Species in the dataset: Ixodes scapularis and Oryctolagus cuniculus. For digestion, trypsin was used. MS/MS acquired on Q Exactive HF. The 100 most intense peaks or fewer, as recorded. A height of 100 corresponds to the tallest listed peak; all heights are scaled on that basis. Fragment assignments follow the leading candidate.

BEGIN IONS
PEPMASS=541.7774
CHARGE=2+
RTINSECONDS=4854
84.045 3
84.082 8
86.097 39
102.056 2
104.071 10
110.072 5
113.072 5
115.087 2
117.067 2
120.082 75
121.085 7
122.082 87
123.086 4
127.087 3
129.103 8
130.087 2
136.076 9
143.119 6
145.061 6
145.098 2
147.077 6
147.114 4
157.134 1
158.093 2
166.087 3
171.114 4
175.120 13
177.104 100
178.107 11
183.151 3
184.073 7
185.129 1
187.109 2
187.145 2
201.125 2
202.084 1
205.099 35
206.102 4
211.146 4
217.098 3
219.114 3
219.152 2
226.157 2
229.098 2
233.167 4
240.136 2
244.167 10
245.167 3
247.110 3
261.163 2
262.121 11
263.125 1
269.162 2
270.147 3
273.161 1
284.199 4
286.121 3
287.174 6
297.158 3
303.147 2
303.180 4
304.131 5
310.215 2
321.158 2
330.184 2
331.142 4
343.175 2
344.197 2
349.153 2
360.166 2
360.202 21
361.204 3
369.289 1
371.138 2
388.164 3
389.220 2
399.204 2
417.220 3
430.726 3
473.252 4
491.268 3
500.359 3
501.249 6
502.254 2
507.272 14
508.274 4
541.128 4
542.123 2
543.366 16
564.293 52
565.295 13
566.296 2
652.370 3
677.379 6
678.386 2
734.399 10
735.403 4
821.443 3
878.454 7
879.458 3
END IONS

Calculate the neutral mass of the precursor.
Computed: 1081.540 Da. Method: (m/z − 1.00728) × 2.

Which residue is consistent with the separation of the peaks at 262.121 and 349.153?
Here the gap is 87.032, a match for serine (S) with its residue mass of 87.032.

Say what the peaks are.
y1 at 175.120; y3 at 303.180; y4 at 360.202; y5 at 507.272; y6 at 564.293; y7 at 677.379; y8 at 734.399; y10 at 878.454; b2 at 205.099; b3 at 262.121; b4 at 349.153; y1-NH3 at 158.093; y4-NH3 at 343.175; y10-H2O 2+ at 430.726; b4-H2O at 331.142; b5-H2O at 388.164; b6-H2O at 501.249; a2 at 177.104; a4 at 321.158; int(GS-CO) at 117.067; int(GL-CO) at 143.119; int(GS) at 145.061; int(GL) at 171.114; int(GSG-H2O) at 184.073; int(GSG) at 202.084; imm L/I at 86.097; imm F at 120.082; imm F M+1 at 121.085; a2 M+1 at 178.107; b2 M+1 at 206.102; b3 M+1 at 263.125; y4 M+1 at 361.204; b6-H2O M+1 at 502.254; y5 M+1 at 508.274; y6 M+1 at 565.295; y6 M+2 at 566.296; y7 M+1 at 678.386; y8 M+1 at 735.403; y10 M+1 at 879.458

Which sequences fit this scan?
GFGSGLGFGGAR
Assignment confidence: confident, 99%
Runners-up: none

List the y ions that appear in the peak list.
y1, y3, y4, y5, y6, y7, y8 and y10.

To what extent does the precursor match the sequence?
The theoretical m/z is 541.7725, which gives an error of +9.0 ppm.

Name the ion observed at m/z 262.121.
That's b3 at m/z 262.121, in other words the first 3 residues (GFG), charge 1+.